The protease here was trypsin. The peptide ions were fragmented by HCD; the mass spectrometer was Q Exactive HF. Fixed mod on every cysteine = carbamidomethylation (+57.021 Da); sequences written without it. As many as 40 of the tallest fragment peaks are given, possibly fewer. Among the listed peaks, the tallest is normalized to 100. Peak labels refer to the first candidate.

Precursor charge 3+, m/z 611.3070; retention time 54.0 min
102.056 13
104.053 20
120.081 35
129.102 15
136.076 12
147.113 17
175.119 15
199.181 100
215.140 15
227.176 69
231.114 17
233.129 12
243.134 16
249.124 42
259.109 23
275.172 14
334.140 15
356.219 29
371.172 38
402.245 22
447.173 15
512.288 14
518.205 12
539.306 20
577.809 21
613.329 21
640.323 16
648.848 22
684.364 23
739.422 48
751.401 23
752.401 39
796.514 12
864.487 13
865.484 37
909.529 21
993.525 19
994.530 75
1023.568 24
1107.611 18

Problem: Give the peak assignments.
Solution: 175.119 is y(1), 402.245 is y(4), 539.306 is y(5), 739.422 is y(7), 909.529 is y(9), 1023.568 is y(10), 512.288 is y(10)(2+), 577.809 is y(11)(2+), 613.329 is y(12)(2+), 648.848 is y(13)(2+), 684.364 is y(14)(2+), 334.140 is b(3), 259.109 is b(2)-H2O, 447.173 is b(4)-H2O, 518.205 is b(5)-H2O, 102.056 is a(1), 249.124 is a(2), 104.053 is M immonium, 120.081 is F immonium

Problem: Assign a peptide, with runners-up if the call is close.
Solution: EFGMAAAMNGISLHGGLR (very high)

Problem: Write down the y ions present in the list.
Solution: y1, y4, y5, y7, y9, y10, y11, y12, y13 and y14.

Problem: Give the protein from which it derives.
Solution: Transketolase (tkt, A0ABT6TK61, Cohnella hashimotonis), residues 417 to 434.

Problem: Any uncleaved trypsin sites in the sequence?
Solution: No.

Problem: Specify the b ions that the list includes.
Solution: b3.